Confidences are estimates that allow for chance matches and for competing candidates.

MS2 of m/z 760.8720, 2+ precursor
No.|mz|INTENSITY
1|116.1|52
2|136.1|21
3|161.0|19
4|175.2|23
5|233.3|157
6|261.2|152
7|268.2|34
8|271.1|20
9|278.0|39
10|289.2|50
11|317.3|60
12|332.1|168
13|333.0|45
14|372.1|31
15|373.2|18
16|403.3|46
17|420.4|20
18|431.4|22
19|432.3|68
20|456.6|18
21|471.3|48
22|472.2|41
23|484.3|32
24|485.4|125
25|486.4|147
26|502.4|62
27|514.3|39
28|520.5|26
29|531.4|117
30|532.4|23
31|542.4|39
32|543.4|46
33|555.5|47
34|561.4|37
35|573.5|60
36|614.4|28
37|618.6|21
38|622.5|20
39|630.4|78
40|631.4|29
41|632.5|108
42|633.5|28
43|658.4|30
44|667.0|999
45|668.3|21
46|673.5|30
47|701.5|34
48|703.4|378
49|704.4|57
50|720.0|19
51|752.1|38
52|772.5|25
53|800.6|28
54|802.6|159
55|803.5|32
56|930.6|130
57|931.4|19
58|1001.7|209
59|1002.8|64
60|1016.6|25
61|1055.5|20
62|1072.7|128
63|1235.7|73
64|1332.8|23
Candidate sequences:
1. STPYAAQVAAEDAAR (prob. 99%)
Modified residues: none | Elemental formula: C64H101N19O24 | Error: +1.8 ppm | Bonds covered: 11 of 14 | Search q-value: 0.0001 | Protein: Small ribosomal subunit protein uS11 (rpsK, A9W4R7) | Location: 58-72 | Order not fixed by the main ion series: S1-T2, E11-D12
Annotation: 136.1 imm. Y, 175.2 y1+, 268.2 b3-H2O+, 317.3 y3+, 431.4 b4-H2O+, 502.4 b5-H2O+, 543.4 y5-H2O+, 561.4 y5+, 573.5 b6-H2O+, 614.4 y6-H2O+, 618.6 y12++, 632.5 y6+, 633.5 y6+ isotope, 667.0 y13++, 701.5 b7-H2O+, 703.4 y7+, 704.4 y7+ isotope, 752.1 precursor-H2O++, 800.6 b8-H2O+, 802.6 y8+, 803.5 y8+ isotope, 930.6 y9+, 931.4 y9+ isotope, 1001.7 y10+, 1002.8 y10+ isotope, 1072.7 y11+, 1235.7 y12+, 1332.8 y13+

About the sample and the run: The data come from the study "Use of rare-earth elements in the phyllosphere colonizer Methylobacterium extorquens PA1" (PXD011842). The sample material stems from Methylorubrum extorquens PA1. Experimental condition: strain: PA1; material: bacterial cells. Digestion of the proteins employed trypsin. Instrument = Orbitrap Fusion; fragmentation = HCD. Fragments were measured at unit resolution, so match them within 0.5 m/z.